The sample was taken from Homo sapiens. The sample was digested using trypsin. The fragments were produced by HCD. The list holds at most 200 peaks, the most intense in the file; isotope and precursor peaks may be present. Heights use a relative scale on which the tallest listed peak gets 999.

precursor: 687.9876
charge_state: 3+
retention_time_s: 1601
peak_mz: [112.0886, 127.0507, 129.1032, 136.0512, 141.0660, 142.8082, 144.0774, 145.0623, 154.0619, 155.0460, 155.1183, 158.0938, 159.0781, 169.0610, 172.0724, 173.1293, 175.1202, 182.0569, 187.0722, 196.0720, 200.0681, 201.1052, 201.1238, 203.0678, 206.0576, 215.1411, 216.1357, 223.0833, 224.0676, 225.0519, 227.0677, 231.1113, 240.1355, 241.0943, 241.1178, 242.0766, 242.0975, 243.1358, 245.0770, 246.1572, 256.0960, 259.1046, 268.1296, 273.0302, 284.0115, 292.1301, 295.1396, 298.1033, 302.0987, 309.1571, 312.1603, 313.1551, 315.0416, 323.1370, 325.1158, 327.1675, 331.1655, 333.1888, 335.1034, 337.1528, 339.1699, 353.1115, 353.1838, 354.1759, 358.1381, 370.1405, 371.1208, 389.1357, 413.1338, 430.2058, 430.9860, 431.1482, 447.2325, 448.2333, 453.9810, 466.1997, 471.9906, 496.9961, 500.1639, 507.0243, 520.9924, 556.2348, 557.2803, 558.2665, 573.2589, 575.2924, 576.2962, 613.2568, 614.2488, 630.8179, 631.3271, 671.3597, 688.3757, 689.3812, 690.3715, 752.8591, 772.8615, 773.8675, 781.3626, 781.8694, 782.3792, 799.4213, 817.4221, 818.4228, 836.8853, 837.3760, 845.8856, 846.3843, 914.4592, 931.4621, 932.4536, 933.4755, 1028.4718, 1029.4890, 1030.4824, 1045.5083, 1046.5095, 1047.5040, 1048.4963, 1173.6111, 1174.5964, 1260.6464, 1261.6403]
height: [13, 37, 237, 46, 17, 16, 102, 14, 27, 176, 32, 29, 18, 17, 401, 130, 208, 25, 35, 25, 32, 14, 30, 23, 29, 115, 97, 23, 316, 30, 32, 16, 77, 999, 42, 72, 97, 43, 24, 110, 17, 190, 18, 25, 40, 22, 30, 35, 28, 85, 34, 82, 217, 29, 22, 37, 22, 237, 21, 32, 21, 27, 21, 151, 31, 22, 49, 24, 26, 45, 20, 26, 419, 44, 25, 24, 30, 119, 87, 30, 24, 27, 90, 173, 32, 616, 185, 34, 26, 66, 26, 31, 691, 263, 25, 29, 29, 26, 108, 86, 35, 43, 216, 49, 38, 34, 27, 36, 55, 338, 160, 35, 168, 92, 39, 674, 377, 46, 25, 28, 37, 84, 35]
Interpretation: NGSIEGEDSKNNELQNSAR
Probability: 99%
Modifications: none | Elemental formula: C80H132N28O36 | Share of listed intensity explained: 66% | Order not shown by the fragments: N1-G2, E7-D8, E13-L14
Labelled peaks: 175.1202 [y1+]; 246.1572 [y2+]; 333.1888 [y3+]; 447.2325 [y4+]; 575.2924 [y5+]; 817.4221 [y7+]; 931.4621 [y8+]; 1045.5083 [y9+]; 1173.6111 [y10+]; 1260.6464 [y11+]; 630.8179 [y11++]; 752.8591 [y13++]; 781.3626 [y14++]; 845.8856 [y15++]; 172.0724 [b2+]; 259.1046 [b3+]; 158.0938 [y1-NH3+]; 430.2058 [y4-NH3+]; 557.2803 [y5-H2O+]; 558.2665 [y5-NH3+]; 671.3597 [y6-NH3+]; 799.4213 [y7-H2O+]; 1028.4718 [y9-NH3+]; 772.8615 [y14-NH3++]; 836.8853 [y15-H2O++]; 837.3760 [y15-NH3++]; 154.0619 [b2-H2O+]; 155.0460 [b2-NH3+]; 241.0943 [b3-H2O+]; 242.0766 [b3-NH3+]; 354.1759 [b4-H2O+]; 144.0774 [a2+]; 231.1113 [a3+]; 127.0507 [internal GS-H2O]; 141.0660 [internal SA-H2O]; 145.0623 [internal GS]; 159.0781 [internal SA]; 169.0610 [internal EG-H2O]; 173.1293 [internal SI-CO]; 187.0722 [internal EG]; 201.1238 [internal SI]; 203.0678 [internal DS]; 215.1411 [internal IE-CO]; 216.1357 [internal SK]; 227.0677 [internal ED-H2O]; 243.1358 [internal IE]; 245.0770 [internal ED]; 302.0987 [internal GED]; 331.1655 [internal DSK]; 358.1381 [internal NNE]; 112.0886 [imm(R-NH3)]; 242.0975 [b3-H2O+ 13C]; 448.2333 [y4+ 13C]; 576.2962 [y5+ 13C]; 781.8694 [y14++ 13C]; 818.4228 [y7+ 13C]; 846.3843 [y15++ 13C]; 1046.5095 [y9+ 13C]; 1047.5040 [y9+ 13C2]; 1261.6403 [y11+ 13C]